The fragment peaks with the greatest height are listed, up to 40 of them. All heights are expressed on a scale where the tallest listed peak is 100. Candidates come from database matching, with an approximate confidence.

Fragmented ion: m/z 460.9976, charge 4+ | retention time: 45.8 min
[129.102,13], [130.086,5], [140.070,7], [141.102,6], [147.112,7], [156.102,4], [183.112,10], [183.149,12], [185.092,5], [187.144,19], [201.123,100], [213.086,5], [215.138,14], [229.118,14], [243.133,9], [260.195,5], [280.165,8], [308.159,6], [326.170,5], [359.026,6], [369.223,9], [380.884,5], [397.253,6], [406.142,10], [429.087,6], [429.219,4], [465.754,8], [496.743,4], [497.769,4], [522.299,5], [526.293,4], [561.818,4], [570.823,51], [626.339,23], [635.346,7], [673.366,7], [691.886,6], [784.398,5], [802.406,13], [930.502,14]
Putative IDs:
* DLETLEPLKEFEHLK 99%
Modified residues: none; Chemical formula: C84H133N19O27; Share of listed intensity explained: 75%; Bond coverage: 12 of 14; Source protein: Acidic leucine-rich nuclear phosphoprotein 32 family member A (NEZAVI_LOCUS15345, A0A9P0HT45); Position in protein: 97-111; Observed mass: 1839.961 Da
Fragment annotation:
- 201.123: a2
- 570.823: y9²⁺
- 626.339: y10-H2O²⁺
- 187.144: int(TL-CO)
- 215.138: int(TL)
- 930.502: y7
- 229.118: b2
- 802.406: y6
- 129.102: y1-H2O
- 243.133: int(LE)
- 465.754: y7²⁺
- 635.346: y10²⁺
- 673.366: y5
- 147.112: y1
- 691.886: y11²⁺
- 397.253: y3
- 260.195: y2
- 130.086: y1-NH3
- 522.299: y8²⁺
- 380.884: y9³⁺
- 784.398: y6-H2O
- 561.818: y9-H2O²⁺
- 526.293: y4

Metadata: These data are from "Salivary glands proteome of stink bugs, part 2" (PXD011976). Material from Nezara viridula was analysed. Salivary gland proteomes of two phytophagous stink bugs, the invasive brown marmorated stink bug and the native southern green stink bug, were characterised by LC-MS/MS to compare salivary protein functions relevant to plant-insect interactions. This part of the dataset holds the southern green stink bug sample. Sample details: material: salivary glands; sex and stage: mature female; extract: soluble protein extract, trypsin digest. Peptides were produced with trypsin as the protease. For these measurements the instrument was Q Exactive Plus.